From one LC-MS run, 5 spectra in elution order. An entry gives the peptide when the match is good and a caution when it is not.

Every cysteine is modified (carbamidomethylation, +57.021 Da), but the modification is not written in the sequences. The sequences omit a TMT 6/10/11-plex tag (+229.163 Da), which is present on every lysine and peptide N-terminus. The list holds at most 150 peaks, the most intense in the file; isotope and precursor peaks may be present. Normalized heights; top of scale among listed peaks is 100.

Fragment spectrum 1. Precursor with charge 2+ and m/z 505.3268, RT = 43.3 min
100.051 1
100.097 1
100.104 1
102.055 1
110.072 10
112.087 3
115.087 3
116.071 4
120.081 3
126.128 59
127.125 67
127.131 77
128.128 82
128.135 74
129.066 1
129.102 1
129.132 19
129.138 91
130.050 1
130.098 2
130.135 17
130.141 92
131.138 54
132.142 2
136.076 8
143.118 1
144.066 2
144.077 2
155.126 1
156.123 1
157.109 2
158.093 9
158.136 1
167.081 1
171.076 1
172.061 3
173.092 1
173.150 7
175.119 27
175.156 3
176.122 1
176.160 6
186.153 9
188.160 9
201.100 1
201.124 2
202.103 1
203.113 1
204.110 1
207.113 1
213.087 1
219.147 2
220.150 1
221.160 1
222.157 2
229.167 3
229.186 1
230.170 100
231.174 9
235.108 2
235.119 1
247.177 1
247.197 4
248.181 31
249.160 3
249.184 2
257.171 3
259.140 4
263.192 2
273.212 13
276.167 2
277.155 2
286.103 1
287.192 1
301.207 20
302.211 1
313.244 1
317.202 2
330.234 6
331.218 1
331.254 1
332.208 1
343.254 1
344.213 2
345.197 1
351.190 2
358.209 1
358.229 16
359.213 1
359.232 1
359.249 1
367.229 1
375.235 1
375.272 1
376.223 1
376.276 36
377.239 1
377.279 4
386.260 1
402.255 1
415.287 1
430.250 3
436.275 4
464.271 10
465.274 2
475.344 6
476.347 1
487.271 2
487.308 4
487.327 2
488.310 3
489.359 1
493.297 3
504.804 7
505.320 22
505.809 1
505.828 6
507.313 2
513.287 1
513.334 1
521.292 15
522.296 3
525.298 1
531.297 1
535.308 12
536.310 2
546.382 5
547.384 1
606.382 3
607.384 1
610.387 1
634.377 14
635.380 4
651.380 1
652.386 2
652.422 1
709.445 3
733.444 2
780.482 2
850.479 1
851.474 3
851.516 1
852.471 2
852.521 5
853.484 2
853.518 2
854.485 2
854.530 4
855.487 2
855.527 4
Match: unidentified

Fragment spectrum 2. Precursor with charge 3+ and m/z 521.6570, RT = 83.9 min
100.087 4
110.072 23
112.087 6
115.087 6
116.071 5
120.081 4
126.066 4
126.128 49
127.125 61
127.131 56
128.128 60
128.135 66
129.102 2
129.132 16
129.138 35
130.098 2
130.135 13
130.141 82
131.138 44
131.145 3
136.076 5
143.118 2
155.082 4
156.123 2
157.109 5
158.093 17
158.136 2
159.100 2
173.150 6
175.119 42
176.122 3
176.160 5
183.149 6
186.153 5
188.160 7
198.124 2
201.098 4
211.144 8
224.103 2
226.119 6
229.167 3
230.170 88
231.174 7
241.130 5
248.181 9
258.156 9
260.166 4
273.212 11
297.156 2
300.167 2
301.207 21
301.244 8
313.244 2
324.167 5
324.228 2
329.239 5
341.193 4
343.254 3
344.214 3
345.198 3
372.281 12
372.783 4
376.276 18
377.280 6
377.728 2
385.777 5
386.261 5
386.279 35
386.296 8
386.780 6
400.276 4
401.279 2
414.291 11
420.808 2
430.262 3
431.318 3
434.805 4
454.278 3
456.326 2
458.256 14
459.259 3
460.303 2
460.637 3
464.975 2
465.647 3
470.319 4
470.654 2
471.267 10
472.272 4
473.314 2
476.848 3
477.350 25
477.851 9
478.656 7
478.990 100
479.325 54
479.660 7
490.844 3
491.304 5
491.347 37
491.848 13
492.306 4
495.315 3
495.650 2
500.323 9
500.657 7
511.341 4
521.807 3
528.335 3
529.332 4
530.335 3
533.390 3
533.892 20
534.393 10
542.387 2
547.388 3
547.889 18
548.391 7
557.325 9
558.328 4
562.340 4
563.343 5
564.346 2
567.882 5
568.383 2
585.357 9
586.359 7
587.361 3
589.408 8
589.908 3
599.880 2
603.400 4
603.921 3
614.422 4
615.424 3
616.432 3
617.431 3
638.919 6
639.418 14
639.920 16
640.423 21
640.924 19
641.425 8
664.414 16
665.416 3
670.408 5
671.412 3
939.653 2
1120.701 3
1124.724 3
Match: AIKPLIM[+15.9949]M[+15.9949]R
Confidence: moderate, 70%
Marked peaks: 112.087 imm R-NH3, 126.128 reporter ion, 127.125 reporter ion, 127.131 reporter ion, 128.128 reporter ion, 128.135 reporter ion, 129.132 reporter ion, 129.138 reporter ion, 130.135 reporter ion, 130.141 reporter ion, 131.138 reporter ion, 131.145 reporter ion, 157.109 y1-H2O, 158.093 y1-NH3, 175.119 y1, 176.122 y1 isotope, 230.170 tag ion, 231.174 tag ion isotope, 258.156 y2-CH4SO, 273.212 a1, 301.207 b1, 324.228 int(PLI), 386.279 b3++, 386.296 a2, 386.780 b3++ isotope, 414.291 b2, 434.805 b4++, 471.267 int(PLIM[+15.9949]), 472.272 int(PLIM[+15.9949]) isotope, 491.347 b5++, 491.848 b5++ isotope, 500.323 prec-CH4SO+++, 500.657 prec-CH4SO+++ isotope, 547.889 b6++, 548.391 b6++ isotope

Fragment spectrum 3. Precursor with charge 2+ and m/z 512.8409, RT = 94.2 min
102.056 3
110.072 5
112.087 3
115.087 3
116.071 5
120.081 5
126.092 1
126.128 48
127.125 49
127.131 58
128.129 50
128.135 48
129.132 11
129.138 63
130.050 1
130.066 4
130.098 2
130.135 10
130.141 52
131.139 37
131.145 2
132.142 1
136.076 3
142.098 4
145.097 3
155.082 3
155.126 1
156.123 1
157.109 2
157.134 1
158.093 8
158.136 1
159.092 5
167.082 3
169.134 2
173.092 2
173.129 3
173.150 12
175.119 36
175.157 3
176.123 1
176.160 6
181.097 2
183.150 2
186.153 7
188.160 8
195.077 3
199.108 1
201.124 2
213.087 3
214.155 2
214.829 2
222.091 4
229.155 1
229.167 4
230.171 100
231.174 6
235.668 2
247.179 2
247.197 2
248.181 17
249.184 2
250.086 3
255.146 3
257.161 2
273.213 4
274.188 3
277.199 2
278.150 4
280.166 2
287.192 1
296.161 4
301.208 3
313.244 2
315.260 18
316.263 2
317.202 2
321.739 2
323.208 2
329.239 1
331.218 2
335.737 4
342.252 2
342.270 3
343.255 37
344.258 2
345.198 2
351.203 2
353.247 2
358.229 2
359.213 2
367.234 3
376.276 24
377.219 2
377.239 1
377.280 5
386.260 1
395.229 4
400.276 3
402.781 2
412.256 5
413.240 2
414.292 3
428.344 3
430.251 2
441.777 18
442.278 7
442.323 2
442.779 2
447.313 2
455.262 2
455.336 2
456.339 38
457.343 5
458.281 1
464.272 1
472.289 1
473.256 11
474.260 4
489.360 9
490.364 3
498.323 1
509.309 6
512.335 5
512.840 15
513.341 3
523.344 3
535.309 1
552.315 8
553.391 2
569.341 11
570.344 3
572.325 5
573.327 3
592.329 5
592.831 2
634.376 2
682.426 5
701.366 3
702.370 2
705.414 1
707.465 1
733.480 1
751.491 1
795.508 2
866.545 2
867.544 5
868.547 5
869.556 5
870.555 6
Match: ILPPTVR
Confidence: very weak, 30%
Marked peaks: 112.087 imm R-NH3, 126.128 reporter ion, 127.125 reporter ion, 127.131 reporter ion, 128.129 reporter ion, 128.135 reporter ion, 129.132 reporter ion, 129.138 reporter ion, 130.135 reporter ion, 130.141 reporter ion, 131.139 reporter ion, 131.145 reporter ion, 132.142 reporter ion isotope, 157.109 y1-H2O, 158.093 y1-NH3, 175.119 y1, 176.123 y1 isotope, 230.171 tag ion, 231.174 tag ion isotope, 257.161 y2-NH3, 274.188 y2, 278.150 int(PPT-H2O), 296.161 int(PPT), 315.260 a1, 316.263 a1 isotope, 343.255 b1, 344.258 b1 isotope, 395.229 int(PPTV), 428.344 a2, 455.262 y4-NH3, 456.339 b2, 457.343 b2 isotope, 472.289 y4, 512.840 prec++, 513.341 prec++ isotope, 552.315 y5-NH3, 553.391 b3, 569.341 y5, 570.344 y5 isotope, 682.426 y6, 733.480 b5-H2O, 751.491 b5

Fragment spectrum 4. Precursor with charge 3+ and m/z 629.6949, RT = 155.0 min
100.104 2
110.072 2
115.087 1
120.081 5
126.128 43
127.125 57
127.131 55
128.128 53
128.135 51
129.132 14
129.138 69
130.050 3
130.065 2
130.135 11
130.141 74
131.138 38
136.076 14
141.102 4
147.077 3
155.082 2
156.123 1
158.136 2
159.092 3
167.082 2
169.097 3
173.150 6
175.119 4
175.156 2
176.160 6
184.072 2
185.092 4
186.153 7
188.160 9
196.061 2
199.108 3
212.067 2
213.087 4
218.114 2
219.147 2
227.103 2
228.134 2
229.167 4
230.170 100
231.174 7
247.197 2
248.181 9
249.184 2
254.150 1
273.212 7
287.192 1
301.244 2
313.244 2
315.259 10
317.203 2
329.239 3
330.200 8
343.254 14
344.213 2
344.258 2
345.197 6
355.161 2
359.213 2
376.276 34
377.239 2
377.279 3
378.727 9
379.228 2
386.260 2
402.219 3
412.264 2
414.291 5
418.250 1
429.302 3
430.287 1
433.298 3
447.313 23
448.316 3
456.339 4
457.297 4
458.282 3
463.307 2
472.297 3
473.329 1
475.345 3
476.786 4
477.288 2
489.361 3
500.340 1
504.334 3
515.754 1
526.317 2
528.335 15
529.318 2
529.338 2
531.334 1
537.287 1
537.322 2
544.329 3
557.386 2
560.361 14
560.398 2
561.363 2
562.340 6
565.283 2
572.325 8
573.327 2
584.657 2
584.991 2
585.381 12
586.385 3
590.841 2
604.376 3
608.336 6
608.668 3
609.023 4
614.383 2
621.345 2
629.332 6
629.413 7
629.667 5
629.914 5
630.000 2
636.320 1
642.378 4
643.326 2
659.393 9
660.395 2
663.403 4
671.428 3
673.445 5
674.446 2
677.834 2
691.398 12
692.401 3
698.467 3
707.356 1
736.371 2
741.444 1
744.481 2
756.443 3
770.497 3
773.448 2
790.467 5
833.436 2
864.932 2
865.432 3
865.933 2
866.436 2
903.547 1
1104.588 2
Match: LANYVLNNPPDAK
Confidence: very strong, 98%
Marked peaks: 126.128 reporter ion, 127.125 reporter ion, 127.131 reporter ion, 128.128 reporter ion, 128.135 reporter ion, 129.132 reporter ion, 129.138 reporter ion, 130.135 reporter ion, 130.141 reporter ion, 131.138 reporter ion, 136.076 imm Y, 230.170 tag ion, 231.174 tag ion isotope, 315.259 a1, 330.200 y4++, 343.254 b1, 344.258 b1 isotope, 376.276 y1, 377.279 y1 isotope, 378.727 y5++, 379.228 y5++ isotope, 414.291 b2, 429.302 y2-H2O, 430.287 y2-NH3, 447.313 y2, 448.316 y2 isotope, 500.340 a3, 528.335 b3, 529.338 b3 isotope, 544.329 y3-H2O, 562.340 y3, 659.393 y4, 660.395 y4 isotope, 663.403 a4, 691.398 b4, 692.401 b4 isotope, 756.443 y5, 790.467 b5, 903.547 b6

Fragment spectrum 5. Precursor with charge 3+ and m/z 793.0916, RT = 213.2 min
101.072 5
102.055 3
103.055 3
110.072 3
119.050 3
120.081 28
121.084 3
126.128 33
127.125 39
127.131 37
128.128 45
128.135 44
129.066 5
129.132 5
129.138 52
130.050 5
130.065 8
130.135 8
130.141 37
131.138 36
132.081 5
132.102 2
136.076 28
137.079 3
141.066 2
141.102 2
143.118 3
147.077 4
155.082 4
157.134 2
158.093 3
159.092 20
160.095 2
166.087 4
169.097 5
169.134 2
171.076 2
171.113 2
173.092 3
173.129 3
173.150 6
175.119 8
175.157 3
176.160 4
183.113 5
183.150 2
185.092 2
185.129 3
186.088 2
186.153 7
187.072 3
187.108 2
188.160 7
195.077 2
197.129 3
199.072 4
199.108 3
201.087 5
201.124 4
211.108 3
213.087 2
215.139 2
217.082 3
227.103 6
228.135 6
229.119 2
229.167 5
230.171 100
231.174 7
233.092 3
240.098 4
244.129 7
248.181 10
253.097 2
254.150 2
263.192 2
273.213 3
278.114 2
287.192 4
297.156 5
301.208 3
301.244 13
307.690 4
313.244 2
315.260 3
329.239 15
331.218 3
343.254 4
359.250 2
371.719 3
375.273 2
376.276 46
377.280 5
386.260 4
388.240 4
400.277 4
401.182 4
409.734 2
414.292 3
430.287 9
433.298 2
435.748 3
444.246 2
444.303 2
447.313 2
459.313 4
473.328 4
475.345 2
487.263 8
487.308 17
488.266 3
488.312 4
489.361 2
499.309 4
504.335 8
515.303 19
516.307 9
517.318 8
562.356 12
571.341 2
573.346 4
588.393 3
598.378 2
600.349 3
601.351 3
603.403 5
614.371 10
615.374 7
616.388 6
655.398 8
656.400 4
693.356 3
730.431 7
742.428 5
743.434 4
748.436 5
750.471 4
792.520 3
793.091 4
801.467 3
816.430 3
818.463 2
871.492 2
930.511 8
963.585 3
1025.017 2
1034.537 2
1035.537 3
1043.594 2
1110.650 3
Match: VSAPASDEFAAVGQLM[+15.9949]AVGRR
Confidence: very weak, 25%
Next best: AVSEEAEAAVGRAAARFAQSR at M+1 (very weak, 10%)
More than one peptide fits the precursor and some of the fragments.
Marked peaks under the best match: 101.072 imm Q, 102.055 imm E, 120.081 imm F, 121.084 imm F isotope, 126.128 reporter ion, 127.125 reporter ion, 127.131 reporter ion, 128.128 reporter ion, 128.135 reporter ion, 129.132 reporter ion, 129.138 reporter ion, 130.135 reporter ion, 130.141 reporter ion, 131.138 reporter ion, 158.093 y1-NH3, 175.119 y1, 230.171 tag ion, 231.174 tag ion isotope, 301.244 a1, 329.239 b1, 331.218 y2, 388.240 y3, 409.734 y7++, 459.313 a3, 487.308 b3, 488.312 b3 isotope, 655.398 b5, 656.400 b5 isotope, 742.428 b6, 743.434 b6 isotope, 793.091 prec+++, 818.463 y7, 1025.017 y20++
Likely interfering peptide: GIDVQQVSLVINYDLPTNR, charge 3, m/z 791.77; its peaks: 400.277 b2, 487.263 y4, 515.303 b3, 600.349 y5, 614.371 b4

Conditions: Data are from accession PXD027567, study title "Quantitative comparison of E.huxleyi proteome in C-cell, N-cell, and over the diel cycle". Sample from Emiliania huxleyi. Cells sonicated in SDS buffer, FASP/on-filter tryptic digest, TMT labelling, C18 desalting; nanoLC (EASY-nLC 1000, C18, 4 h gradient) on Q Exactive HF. The proteins underwent trypsin digestion. Instrument and fragmentation method: Q Exactive HF, HCD.